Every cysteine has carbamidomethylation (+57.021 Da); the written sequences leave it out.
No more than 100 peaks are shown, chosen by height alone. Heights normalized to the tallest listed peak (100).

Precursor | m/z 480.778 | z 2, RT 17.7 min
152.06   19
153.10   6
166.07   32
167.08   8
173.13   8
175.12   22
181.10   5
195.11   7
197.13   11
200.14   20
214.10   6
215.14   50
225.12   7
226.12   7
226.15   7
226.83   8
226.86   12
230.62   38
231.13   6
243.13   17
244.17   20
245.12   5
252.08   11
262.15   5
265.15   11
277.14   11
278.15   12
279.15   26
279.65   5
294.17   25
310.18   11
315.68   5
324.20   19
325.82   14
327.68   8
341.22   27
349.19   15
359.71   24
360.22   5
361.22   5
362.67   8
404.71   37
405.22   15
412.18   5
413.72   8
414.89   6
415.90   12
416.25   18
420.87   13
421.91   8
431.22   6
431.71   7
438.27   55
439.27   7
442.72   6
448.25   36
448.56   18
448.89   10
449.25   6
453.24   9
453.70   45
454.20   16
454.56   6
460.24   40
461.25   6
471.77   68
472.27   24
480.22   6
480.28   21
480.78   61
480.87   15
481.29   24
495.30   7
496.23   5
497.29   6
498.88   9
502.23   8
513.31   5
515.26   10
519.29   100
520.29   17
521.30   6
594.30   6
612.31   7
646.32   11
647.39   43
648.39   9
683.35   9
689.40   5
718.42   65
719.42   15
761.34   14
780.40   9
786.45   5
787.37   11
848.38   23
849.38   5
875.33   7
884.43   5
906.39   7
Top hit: ELAKASVSR
Reliability: almost certain
Not ruled out: none in contention
Chemical formula: C40H73N13O14; Intensity explained: 40%; Bonds covered: 7 of 8; Protein match: Small ribosomal subunit protein uS3 (rpsC, P0A7V5); Protein's organism: Escherichia coli; Observed mass: 959.541 Da
Ions assigned:
175.12 → y1
215.14 → a2
225.12 → b2-H2O
243.13 → b2
245.12 → y2-NH3
262.15 → y2
315.68 → y6-NH3++
324.20 → y6++
359.71 → y7++
360.22 → y7++ isotope
416.25 → y8++
431.22 → y4-NH3
448.25 → y4
449.25 → y4 isotope
471.77 → p-H2O++
472.27 → p-H2O++ isotope
480.78 → p++
495.30 → b5-H2O
513.31 → b5
519.29 → y5
520.29 → y5 isotope
647.39 → y6
648.39 → y6 isotope
718.42 → y7
719.42 → y7 isotope

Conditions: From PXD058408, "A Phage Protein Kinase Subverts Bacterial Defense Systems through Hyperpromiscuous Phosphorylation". The sample is from Escherichia coli. Conditions of this sample: material: cells. Cleaved with trypsin. The method of fragmentation was HCD.